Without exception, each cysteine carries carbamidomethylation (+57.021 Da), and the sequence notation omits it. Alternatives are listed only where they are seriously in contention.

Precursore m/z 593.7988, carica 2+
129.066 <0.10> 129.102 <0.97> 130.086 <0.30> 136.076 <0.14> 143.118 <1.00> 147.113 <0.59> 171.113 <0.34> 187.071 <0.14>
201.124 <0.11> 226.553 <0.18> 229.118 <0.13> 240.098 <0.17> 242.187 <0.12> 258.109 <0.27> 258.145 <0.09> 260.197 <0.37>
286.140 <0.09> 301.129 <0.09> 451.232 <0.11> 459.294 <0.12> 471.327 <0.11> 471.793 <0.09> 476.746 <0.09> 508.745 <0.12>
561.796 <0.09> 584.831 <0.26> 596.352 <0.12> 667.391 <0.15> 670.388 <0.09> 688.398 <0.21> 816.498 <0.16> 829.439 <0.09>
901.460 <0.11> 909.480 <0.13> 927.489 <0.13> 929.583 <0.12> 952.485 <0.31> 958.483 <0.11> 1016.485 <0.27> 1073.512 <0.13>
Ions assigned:
y1 147.113
y4 459.294
y5 596.352
y6 667.391
y8 901.460
y8^2 451.232
y9 1016.485
y9^2 508.745
b2 171.113
b3 286.140
y1-18 129.102
y1-17 130.086
y9-64 952.485
y9-64^2 476.746
a2 143.118
a3 258.145
prec-64^2 561.796
Matches:
* AVDSM(ox)AHALQK (high, 99%)
Formula: C49H83N15O17S
Error: +1.5 ppm
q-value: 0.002
Protein: RNA 2',3'-cyclic phosphodiesterase (Ferpe_1650, H9UDW5)
Residues: 53-63
Neutral mass: 1185.583 Da
Order not shown by the fragments: A1-V2, S4-M5, A8-Q10

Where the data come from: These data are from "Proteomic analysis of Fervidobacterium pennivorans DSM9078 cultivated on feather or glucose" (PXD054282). The sample material stems from Fervidobacterium pennivorans DSM 9078. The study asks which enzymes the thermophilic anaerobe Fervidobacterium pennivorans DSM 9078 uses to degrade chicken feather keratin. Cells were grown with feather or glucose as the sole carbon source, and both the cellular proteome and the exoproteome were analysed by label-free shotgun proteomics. The sample: strain: DSM 9078; genome: CP003260. Digested with trypsin. Tandem mass spectra were obtained on Orbitrap Exploris 480.